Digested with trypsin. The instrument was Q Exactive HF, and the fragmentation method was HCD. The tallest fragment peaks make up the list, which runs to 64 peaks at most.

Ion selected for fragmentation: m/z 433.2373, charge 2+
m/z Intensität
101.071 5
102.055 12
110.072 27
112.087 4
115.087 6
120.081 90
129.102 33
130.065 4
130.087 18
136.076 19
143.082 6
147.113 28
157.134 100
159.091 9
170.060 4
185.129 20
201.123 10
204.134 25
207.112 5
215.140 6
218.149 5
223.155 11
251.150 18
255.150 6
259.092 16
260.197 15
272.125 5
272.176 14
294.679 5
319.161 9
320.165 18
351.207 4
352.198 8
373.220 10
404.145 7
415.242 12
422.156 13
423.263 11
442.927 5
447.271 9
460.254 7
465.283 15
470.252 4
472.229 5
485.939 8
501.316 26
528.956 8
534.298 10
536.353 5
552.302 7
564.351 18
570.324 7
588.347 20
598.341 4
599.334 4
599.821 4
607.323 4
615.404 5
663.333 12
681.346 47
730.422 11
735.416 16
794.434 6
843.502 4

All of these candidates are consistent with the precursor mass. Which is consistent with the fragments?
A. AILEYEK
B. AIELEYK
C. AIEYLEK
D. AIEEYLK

D, that is, AIEEYLK. For the b and y ions, the match counts are 4 for A, 5 for B, 5 for C and 7 for D.

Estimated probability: 99%
Peaks accounted for: 157.13 is a2, 681.35 is y5, 129.10 is y1-H2O, 147.11 is y1, 185.13 is b2, 136.08 is Y immonium, 130.09 is y1-NH3, 260.20 is y2, 422.16 is internal EEY, 663.33 is y5-H2O, 102.06 is E immonium, 423.26 is y3, 534.30 is y4-H2O, 552.30 is y4, 404.15 is internal EEY-H2O, 794.43 is y6